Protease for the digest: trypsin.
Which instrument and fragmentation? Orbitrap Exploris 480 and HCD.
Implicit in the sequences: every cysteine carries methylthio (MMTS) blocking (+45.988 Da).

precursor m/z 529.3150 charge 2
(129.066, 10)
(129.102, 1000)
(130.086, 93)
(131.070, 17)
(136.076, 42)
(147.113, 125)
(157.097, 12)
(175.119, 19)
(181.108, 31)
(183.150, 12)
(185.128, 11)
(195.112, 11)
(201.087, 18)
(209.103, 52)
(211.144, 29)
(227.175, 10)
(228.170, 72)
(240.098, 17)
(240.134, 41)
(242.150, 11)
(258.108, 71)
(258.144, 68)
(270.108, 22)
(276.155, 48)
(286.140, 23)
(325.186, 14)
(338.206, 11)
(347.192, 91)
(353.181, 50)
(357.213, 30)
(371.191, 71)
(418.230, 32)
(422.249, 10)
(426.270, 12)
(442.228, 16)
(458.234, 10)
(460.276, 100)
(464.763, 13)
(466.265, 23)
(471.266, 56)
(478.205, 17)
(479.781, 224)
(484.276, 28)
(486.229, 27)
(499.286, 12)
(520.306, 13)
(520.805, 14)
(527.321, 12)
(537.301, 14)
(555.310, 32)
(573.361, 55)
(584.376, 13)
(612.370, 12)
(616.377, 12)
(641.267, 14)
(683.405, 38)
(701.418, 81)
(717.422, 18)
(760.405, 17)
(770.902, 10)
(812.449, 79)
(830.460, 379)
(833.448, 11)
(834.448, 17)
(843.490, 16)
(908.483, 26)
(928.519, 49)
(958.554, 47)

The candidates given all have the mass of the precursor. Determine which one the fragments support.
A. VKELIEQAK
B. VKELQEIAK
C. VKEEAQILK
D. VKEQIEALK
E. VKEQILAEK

E

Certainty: confident, 99%
Fragment matches:
- y1-H2O, 129.102
- y1-NH3, 130.086
- y1, 147.113
- LA internal, 185.128
- AE internal, 201.087
- b2-NH3, 211.144
- IL internal, 227.175
- b2, 228.170
- EQ-H2O internal, 240.098
- QI internal, 242.150
- EQ internal, 258.108
- y2-H2O, 258.144
- y2, 276.155
- y3, 347.192
- EQI-H2O internal, 353.181
- b3, 357.213
- EQI internal, 371.191
- QILA internal, 426.270
- y4, 460.276
- y8-NH3 2+, 471.266
- y8 2+, 479.781
- EQIL internal, 484.276
- KEQI internal, 499.286
- p-H2O 2+, 520.306
- p-NH3 2+, 520.805
- y5, 573.361
- y6-H2O, 683.405
- y6, 701.418
- y7-H2O, 812.449
- y7, 830.460
- y8, 958.554